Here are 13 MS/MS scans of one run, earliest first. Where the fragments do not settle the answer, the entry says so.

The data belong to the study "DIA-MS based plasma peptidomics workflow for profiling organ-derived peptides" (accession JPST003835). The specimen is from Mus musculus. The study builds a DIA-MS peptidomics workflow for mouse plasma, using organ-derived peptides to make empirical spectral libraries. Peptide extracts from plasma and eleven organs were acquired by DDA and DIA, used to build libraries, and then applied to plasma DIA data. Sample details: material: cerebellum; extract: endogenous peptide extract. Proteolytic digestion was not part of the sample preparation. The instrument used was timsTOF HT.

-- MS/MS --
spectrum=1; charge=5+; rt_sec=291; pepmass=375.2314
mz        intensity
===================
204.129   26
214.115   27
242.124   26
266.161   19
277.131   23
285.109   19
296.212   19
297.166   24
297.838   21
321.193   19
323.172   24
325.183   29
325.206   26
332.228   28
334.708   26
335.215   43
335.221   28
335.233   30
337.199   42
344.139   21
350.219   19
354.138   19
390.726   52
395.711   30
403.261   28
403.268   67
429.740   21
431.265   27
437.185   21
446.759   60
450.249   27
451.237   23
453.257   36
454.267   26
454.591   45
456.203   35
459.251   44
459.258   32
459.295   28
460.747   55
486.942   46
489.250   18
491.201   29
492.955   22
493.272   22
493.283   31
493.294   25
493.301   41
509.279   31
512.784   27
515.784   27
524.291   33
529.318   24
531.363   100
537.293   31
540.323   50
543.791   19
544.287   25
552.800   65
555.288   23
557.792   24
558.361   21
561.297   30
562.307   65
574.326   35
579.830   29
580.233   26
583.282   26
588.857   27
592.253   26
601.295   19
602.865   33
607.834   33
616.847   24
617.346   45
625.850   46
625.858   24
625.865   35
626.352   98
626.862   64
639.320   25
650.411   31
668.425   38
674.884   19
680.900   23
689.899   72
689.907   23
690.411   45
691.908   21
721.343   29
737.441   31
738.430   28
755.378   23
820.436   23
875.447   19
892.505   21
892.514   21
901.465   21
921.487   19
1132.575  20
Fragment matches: 332.23 is y3, 403.27 is y4, 531.36 is y5, 668.43 is y6, 334.71 is y6^2+, 892.51 is y8, 446.76 is y8^2+, 625.85 is y11^2+, 689.90 is y12^2+, 738.43 is y13^2+, 602.87 is b11^2+, 552.80 is y10-H2O^2+, 616.85 is y11-H2O^2+, 617.35 is y11-NH3^2+, 680.90 is y12-H2O^2+, 337.20 is HKA internal, 491.20 is ESHH internal
Putative IDs:
1) AVLLPKKTESHHKAKGK [confident, 99%]

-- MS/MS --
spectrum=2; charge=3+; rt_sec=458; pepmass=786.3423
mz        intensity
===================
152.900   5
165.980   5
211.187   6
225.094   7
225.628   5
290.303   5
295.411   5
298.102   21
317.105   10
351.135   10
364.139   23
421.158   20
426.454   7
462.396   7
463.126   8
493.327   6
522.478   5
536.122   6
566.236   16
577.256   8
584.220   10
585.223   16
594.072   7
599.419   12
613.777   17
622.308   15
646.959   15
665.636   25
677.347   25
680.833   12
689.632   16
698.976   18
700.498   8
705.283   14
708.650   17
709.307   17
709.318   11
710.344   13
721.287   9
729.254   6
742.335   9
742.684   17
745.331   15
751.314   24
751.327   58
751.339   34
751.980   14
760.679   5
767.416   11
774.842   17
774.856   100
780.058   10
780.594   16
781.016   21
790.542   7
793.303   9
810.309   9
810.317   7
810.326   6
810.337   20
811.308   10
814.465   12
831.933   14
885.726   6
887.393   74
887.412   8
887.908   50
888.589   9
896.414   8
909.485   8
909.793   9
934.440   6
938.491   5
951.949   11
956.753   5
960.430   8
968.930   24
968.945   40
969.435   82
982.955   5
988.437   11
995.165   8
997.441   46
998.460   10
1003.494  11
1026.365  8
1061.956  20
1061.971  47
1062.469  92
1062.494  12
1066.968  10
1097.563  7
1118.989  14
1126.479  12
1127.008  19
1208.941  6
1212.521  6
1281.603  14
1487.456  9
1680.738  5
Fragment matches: 364.14 is y3, 421.16 is y4, 584.22 is y5, 810.32 is y7, 1066.97 is y18^2+, 225.09 is b2, 887.39 is b15^2+, 968.93 is b16^2+, 997.44 is b17^2+, 1061.97 is b18^2+, 1126.48 is b19^2+, 960.43 is b16-NH3^2+, 988.44 is b17-H2O^2+, 1062.47 is b18^2+ isotope
Putative IDs:
1) SHHLAHYRASEEEPEYGEES [probable, 90%]

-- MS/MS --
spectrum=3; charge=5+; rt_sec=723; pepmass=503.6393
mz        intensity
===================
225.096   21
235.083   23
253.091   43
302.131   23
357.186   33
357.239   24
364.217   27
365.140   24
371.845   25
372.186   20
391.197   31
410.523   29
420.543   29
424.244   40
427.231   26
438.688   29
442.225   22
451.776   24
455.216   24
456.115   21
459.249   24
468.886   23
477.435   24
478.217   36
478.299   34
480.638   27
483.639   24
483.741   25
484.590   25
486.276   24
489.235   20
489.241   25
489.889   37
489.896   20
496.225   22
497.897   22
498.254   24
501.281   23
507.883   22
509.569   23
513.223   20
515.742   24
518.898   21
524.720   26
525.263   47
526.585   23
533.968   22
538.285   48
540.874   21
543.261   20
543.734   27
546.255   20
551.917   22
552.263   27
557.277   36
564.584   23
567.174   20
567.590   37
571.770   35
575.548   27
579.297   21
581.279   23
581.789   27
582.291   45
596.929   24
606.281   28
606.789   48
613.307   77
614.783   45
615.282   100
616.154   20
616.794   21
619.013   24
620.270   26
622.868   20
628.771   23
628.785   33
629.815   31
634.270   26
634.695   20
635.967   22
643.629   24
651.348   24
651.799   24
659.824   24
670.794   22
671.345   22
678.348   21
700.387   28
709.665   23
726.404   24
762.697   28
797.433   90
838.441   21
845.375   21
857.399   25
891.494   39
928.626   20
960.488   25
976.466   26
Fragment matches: 613.31 is y5, 726.40 is y6, 797.43 is y7, 960.49 is y8, 581.28 is y10^2+, 629.82 is y11^2+, 253.09 is b2, 628.79 is b10^2+, 489.89 is b12^3+, 518.90 is b13^3+, 596.93 is b15^3+, 515.74 is y9-NH3^2+, 235.08 is b2-H2O, 620.27 is b10-NH3^2+, 225.10 is a2
Putative IDs:
1) DHFQYSRQGHPNSYALSRHDV [probable, 90%]

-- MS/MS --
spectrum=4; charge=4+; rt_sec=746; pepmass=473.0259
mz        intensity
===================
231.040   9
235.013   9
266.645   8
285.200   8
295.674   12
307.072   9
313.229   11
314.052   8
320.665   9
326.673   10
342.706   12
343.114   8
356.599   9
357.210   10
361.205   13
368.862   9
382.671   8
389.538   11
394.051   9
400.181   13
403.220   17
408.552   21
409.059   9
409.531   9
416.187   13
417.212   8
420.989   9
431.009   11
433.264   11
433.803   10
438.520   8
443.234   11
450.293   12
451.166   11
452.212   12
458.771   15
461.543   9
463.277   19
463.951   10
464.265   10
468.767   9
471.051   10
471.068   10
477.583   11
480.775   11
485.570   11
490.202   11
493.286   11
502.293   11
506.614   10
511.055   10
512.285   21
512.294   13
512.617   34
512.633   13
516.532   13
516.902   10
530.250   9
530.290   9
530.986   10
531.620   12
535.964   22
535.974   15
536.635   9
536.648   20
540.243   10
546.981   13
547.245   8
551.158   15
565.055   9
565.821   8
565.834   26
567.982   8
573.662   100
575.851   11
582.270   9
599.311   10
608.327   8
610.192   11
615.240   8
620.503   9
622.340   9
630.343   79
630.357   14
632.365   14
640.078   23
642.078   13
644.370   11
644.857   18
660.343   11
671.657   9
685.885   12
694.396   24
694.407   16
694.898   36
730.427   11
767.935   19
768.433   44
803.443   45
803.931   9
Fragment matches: 326.67 is y5^2+, 565.82 is y9^2+, 630.34 is y10^2+, 694.40 is y11^2+, 512.29 is y12^3+, 803.44 is y13^2+, 535.96 is y13^3+, 573.66 is y14^3+, 458.77 is y15^4+, 502.29 is b5, 685.89 is y11-NH3^2+, 468.77 is parent-NH3^4+, 630.36 is parent^3+, 512.62 is y12^3+ isotope, 694.90 is y11^2+ isotope
Putative IDs:
1) GLLAFKEKRPPRYKGE [probable, 90%]

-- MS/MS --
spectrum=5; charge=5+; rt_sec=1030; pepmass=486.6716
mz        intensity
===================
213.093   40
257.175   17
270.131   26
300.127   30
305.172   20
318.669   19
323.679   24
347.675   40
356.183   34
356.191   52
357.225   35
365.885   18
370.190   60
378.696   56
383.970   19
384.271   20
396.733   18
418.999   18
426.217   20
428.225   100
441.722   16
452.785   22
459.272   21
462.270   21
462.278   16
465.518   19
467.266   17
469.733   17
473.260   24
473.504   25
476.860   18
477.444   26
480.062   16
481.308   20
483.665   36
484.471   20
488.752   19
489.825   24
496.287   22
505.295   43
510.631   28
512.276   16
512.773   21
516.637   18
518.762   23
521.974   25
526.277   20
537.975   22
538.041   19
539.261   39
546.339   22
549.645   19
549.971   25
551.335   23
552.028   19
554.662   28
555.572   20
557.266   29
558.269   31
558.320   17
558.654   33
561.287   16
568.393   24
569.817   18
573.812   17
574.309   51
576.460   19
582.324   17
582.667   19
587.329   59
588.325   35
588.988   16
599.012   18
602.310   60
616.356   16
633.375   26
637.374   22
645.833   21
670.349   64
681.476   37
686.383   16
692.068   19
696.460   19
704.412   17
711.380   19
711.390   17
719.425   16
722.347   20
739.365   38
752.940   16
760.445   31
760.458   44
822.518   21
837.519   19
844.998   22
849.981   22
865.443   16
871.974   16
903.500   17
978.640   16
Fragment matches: 300.13 is y3, 428.23 is y4, 557.27 is y5, 670.35 is y6, 441.72 is y8^2+, 357.23 is b3, 602.31 is b5, 739.37 is b6, 370.19 is b6^2+, 469.73 is b8^2+, 526.28 is b9^2+, 516.64 is b13^3+, 587.33 is b15^3+, 539.26 is y5-H2O, 270.13 is y5-H2O^2+, 722.35 is b6-NH3, 871.97 is b15-NH3^2+, 574.31 is a5, 384.27 is VRK internal
Putative IDs:
1) SIRMNHQALVRKLPDLEKSGH [confident, 99%]

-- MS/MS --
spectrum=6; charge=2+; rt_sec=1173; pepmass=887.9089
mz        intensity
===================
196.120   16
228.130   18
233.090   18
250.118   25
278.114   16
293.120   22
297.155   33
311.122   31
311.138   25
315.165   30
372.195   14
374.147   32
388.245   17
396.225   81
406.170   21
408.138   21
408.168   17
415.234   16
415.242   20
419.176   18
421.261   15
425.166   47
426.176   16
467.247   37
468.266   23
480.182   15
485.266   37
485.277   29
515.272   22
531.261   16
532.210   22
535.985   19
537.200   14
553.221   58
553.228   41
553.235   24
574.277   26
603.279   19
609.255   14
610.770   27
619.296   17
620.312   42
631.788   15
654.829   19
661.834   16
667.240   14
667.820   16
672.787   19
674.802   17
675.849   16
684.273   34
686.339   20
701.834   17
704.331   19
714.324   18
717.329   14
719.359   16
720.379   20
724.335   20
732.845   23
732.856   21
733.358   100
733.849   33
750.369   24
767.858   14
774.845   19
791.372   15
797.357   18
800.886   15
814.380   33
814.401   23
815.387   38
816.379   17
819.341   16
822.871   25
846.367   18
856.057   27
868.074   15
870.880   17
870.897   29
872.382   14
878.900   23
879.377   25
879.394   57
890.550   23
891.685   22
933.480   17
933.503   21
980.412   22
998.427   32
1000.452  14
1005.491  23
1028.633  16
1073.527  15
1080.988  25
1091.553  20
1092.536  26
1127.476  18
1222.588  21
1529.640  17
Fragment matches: 311.12 is y2, 425.17 is y3, 553.23 is y4, 684.27 is y5, 998.43 is y8, 1127.48 is y9, 228.13 is b2, 315.17 is b3, 485.28 is b5, 933.48 is b8, 467.25 is b8^2+, 1091.55 is b10, 1222.59 is b11, 732.85 is b13^2+, 814.38 is b14^2+, 408.14 is y3-NH3, 667.24 is y5-NH3, 980.41 is y8-H2O, 672.79 is y11-NH3^2+, 1529.64 is y13-H2O, 297.16 is b3-H2O, 396.23 is b4-H2O, 1073.53 is b10-H2O, 603.28 is b11-NH3^2+, 724.34 is b13-NH3^2+, 878.90 is parent-H2O^2+, 879.39 is parent-NH3^2+, 374.15 is MQN internal, 406.17 is QNY internal
Putative IDs:
1) LNSVAYERSAMQNYE [confident, 99%]

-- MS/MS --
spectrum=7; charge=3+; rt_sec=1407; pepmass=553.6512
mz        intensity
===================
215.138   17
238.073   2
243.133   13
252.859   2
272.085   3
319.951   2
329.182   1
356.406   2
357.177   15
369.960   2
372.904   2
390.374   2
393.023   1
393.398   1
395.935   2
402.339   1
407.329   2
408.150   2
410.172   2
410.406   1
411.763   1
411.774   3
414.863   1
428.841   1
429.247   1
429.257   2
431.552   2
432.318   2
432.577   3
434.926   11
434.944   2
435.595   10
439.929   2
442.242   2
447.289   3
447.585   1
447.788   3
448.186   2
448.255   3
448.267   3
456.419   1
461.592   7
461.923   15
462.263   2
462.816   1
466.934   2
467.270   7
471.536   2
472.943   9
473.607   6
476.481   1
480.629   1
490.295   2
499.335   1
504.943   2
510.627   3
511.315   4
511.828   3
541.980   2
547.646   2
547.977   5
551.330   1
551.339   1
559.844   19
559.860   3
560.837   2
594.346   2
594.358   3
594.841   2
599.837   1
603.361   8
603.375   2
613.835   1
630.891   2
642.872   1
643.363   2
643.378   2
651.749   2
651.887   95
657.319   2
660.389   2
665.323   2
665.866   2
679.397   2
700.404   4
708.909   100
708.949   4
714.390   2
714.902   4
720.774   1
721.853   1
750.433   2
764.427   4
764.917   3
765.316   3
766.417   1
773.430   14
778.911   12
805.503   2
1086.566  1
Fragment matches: 411.77 is y7^2+, 447.29 is y8^2+, 511.32 is y9^2+, 559.84 is y10^2+, 603.36 is y11^2+, 651.89 is y12^2+, 434.93 is y12^3+, 708.91 is y13^2+, 472.94 is y13^3+, 773.43 is y14^2+, 243.13 is b2, 357.18 is b3, 805.50 is y7-NH3, 551.33 is y10-NH3^2+, 594.36 is y11-H2O^2+, 594.84 is y11-NH3^2+, 643.38 is y12-NH3^2+, 764.43 is y14-H2O^2+, 764.92 is y14-NH3^2+, 215.14 is a2, 329.18 is a3, 547.65 is parent-H2O^3+, 547.98 is parent-NH3^3+
Putative IDs:
1) LENPSPQAPARRLLP [confident, 99%]

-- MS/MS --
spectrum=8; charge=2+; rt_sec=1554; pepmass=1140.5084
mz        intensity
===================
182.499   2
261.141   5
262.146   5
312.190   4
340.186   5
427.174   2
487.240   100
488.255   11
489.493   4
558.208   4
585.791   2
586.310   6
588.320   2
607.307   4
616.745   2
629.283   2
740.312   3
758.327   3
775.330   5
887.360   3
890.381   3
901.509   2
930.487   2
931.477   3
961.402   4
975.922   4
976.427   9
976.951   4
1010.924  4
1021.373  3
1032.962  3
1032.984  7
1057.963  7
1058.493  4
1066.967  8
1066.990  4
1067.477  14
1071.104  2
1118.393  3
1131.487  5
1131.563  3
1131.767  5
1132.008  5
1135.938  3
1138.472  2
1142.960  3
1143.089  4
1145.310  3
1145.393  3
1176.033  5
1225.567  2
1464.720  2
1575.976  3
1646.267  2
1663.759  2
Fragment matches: 261.14 is y2, 487.24 is y4, 586.31 is y5, 930.49 is y8, 975.92 is y17^2+, 629.28 is b6, 758.33 is b7, 887.36 is b8, 1066.99 is b19^2+, 1067.48 is y19-NH3^2+, 740.31 is b7-H2O, 1057.96 is b19-H2O^2+, 1131.49 is parent-H2O^2+, 1132.01 is parent-NH3^2+, 340.19 is PEI internal, 558.21 is PSDEE internal
Putative IDs:
1) ESLPSDEEGENYSKEVPEIE [probable, 90%]

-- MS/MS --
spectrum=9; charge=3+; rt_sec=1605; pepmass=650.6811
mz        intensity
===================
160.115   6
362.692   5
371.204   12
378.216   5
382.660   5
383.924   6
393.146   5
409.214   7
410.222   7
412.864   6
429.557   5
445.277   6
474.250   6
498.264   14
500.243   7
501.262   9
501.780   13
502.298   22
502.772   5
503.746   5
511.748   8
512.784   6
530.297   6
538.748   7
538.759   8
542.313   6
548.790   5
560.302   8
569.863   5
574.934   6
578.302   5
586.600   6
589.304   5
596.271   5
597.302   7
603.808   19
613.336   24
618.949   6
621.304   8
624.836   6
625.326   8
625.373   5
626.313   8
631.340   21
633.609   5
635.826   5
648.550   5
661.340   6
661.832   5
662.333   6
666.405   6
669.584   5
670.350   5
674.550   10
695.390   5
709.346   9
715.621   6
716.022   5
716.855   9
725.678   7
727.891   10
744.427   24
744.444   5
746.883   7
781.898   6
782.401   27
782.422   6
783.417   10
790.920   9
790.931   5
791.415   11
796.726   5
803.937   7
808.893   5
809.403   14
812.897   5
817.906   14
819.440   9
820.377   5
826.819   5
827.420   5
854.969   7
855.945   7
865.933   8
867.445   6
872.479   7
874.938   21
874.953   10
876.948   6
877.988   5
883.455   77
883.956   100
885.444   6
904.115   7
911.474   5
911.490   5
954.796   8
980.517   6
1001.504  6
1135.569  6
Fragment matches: 445.28 is y4, 502.30 is y5, 631.34 is y6, 744.43 is y7, 872.48 is y8, 670.35 is y12^2+, 790.92 is y14^2+, 883.46 is y16^2+, 589.30 is y16^3+, 498.26 is b5, 819.44 is b8, 410.22 is b8^2+, 474.25 is b9^2+, 603.81 is b11^2+, 781.90 is b15^2+, 613.34 is y6-H2O, 626.31 is y11-NH3^2+, 661.34 is y12-H2O^2+, 661.83 is y12-NH3^2+, 782.40 is y14-NH3^2+, 874.94 is y16-NH3^2+, 371.20 is GGKQ internal, 662.33 is y12-NH3^2+ isotope, 791.42 is y14^2+ isotope, 883.96 is y16^2+ isotope
Putative IDs:
1) AIGQQLAHQMQLEGGKQL [confident, 99%]

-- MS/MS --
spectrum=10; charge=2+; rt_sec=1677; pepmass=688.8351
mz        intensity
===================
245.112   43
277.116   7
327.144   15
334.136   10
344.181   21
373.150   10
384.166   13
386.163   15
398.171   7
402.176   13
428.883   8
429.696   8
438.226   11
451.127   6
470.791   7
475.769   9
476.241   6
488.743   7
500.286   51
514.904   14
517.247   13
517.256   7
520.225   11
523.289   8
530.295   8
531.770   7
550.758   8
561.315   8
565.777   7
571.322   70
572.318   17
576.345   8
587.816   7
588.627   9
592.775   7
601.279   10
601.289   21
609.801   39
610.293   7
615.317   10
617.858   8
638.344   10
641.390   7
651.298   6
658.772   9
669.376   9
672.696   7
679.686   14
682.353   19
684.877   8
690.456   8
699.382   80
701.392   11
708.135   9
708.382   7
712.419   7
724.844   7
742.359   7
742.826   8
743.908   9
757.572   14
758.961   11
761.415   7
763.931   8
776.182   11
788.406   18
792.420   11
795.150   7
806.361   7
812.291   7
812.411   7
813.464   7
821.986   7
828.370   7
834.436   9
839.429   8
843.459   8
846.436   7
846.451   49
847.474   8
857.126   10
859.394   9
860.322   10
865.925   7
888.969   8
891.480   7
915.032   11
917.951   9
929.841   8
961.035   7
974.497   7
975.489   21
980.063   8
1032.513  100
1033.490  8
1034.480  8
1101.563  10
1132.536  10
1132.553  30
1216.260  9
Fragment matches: 245.11 is y2, 344.18 is y3, 500.29 is y4, 571.32 is y5, 699.38 is y6, 846.45 is y7, 975.49 is y8, 1032.51 is y9, 609.80 is y10^2+, 402.18 is b4, 806.36 is b7, 1033.49 is b9, 517.25 is b9^2+, 1132.55 is b10, 615.32 is b11^2+, 682.35 is y6-NH3, 601.29 is y10-NH3^2+, 327.14 is b3-H2O, 384.17 is b4-H2O, 373.15 is WGE internal, 520.23 is WGEF internal
Putative IDs:
1) ASWGEFQARVPE [confident, 99%]

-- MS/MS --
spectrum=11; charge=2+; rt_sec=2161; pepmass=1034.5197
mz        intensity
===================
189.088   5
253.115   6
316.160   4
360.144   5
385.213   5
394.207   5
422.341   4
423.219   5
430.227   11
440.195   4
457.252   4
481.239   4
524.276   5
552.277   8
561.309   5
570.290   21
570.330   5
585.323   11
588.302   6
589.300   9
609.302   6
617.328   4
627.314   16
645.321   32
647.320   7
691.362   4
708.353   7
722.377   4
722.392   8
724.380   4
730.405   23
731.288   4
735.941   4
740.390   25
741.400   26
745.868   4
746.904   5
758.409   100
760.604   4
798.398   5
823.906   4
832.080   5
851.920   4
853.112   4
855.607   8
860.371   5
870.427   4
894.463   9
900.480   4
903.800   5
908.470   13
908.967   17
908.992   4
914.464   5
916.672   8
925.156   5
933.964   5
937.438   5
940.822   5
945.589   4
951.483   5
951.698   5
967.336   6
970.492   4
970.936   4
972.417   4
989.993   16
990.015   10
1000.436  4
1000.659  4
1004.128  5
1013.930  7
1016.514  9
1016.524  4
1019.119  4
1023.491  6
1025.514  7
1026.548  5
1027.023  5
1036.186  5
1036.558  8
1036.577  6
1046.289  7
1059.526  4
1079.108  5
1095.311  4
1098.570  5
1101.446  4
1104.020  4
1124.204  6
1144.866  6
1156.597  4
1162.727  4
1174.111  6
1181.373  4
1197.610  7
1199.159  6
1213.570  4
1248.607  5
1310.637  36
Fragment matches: 253.12 is y2, 423.22 is y4, 524.28 is y5, 708.35 is y7, 951.48 is y9, 1098.57 is y10, 1213.57 is y11, 1310.64 is y12, 870.43 is y17^2+, 430.23 is b5, 588.30 is b7, 645.32 is b8, 758.41 is b9, 970.49 is b11, 851.92 is b18^2+, 908.47 is b19^2+, 989.99 is b20^2+, 647.32 is y12-NH3^2+, 570.29 is b7-H2O, 627.31 is b8-H2O, 740.39 is b9-H2O, 730.41 is a9, 1025.51 is parent-H2O^2+, 189.09 is ST internal, 908.97 is b19^2+ isotope
Putative IDs:
1) AGISTSAGIPDFRSPSTGLYA [confident, 99%]

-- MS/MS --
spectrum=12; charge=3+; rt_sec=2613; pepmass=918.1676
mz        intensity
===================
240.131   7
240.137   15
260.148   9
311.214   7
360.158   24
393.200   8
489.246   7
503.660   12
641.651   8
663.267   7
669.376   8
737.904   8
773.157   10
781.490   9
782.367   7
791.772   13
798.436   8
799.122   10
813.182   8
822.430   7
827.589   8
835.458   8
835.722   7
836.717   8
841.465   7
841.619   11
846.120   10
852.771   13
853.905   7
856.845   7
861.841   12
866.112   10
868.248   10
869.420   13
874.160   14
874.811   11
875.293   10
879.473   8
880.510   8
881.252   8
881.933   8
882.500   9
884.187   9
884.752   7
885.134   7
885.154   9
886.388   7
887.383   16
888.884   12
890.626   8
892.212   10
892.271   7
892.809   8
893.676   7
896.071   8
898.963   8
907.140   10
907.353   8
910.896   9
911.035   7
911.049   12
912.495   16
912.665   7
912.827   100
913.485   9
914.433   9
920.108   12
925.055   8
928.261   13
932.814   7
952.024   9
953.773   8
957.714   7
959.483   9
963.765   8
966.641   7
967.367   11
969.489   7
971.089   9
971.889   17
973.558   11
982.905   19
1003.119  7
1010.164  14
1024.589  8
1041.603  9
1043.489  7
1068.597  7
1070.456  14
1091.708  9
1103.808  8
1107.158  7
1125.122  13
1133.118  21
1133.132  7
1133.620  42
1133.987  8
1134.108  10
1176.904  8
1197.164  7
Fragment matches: 879.47 is y14^2+, 1133.12 is y19^2+, 1197.16 is y20^2+, 841.47 is y21^3+, 360.16 is b3, 1133.62 is b11-H2O, 912.50 is parent-NH3^3+
Putative IDs:
1) VMEKPSPLLVGREFVRQYYTLLN [possible, 60%]

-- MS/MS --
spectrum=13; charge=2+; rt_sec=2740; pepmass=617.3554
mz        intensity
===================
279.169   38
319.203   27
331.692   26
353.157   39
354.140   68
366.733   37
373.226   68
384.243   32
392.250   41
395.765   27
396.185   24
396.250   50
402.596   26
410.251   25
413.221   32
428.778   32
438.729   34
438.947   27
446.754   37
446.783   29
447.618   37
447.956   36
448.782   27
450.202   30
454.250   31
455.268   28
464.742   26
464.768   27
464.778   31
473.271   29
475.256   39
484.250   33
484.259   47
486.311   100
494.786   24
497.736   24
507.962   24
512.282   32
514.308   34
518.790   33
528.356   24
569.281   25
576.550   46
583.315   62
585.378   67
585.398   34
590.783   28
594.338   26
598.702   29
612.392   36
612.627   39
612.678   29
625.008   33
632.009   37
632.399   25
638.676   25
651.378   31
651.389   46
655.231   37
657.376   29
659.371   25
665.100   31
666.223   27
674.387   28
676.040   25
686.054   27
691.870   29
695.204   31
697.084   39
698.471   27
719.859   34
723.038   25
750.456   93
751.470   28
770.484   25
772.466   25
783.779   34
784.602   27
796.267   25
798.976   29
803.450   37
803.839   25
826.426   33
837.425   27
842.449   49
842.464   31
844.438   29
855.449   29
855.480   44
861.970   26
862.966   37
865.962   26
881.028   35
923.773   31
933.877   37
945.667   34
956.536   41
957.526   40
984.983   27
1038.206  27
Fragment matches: 279.17 is y2, 392.25 is y3, 651.39 is y5, 750.46 is y6, 484.25 is b5, 583.32 is b6, 842.45 is b8, 353.16 is b4-H2O, 354.14 is b4-NH3, 413.22 is b8-NH3^2+
Putative IDs:
1) ANGQLVKMLLF [probable, 85%]